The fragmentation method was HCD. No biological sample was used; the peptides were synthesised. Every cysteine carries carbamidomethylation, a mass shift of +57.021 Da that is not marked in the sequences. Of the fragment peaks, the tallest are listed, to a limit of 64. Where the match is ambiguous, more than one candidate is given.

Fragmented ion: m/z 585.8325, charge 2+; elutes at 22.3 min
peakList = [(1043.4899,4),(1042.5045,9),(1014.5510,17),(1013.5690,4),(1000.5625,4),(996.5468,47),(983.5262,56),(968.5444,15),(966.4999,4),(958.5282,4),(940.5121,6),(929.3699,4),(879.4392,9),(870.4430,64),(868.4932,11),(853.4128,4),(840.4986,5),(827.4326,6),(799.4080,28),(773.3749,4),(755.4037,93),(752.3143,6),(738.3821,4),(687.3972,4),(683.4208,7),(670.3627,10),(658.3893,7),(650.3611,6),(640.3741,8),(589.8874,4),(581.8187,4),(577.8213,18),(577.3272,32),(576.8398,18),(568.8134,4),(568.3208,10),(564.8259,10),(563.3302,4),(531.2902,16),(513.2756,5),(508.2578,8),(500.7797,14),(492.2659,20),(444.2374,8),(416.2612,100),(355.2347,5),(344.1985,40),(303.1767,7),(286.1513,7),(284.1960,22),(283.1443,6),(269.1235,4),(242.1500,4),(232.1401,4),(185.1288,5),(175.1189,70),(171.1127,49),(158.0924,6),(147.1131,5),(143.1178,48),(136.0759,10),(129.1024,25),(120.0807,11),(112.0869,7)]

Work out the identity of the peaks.
175.1189 -> y1 +R, 303.1767 -> y2 +Q, 416.2612 -> y3 +L, 531.2902 -> y4 +D, 687.3972 -> y5 +R, 344.1985 -> y5^2, 444.2374 -> y7^2 +AE, 1000.5625 -> y8 +L, 500.7797 -> y8^2, 171.1127 -> b2 +AV, 284.1960 -> b3 +L, 355.2347 -> b4 +A, 640.3741 -> b6 +ER, 755.4037 -> b7 +D, 868.4932 -> b8 +L, 996.5468 -> b9 +Q, 158.0924 -> y1-NH3, 286.1513 -> y2-NH3, 513.2756 -> y4-H2O, 670.3627 -> y5-NH3, 799.4080 -> y6-NH3, 870.4430 -> y7-NH3, 983.5262 -> y8-NH3, 492.2659 -> y8-NH3^2, 738.3821 -> b7-NH3, 143.1178 -> a2, 840.4986 -> a8, 185.1288 -> int LA, 242.1500 -> int LQ, 112.0869 -> immonium R-NH3

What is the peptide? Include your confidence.
#1 AVLAERDLQR: near certain, 99%

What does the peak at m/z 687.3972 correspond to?
The ion y5 accounts for m/z 687.3972: the last 5 residues (RDLQR), charge 1+.

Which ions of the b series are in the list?
b2, b3, b4, b6, b7, b8 and b9.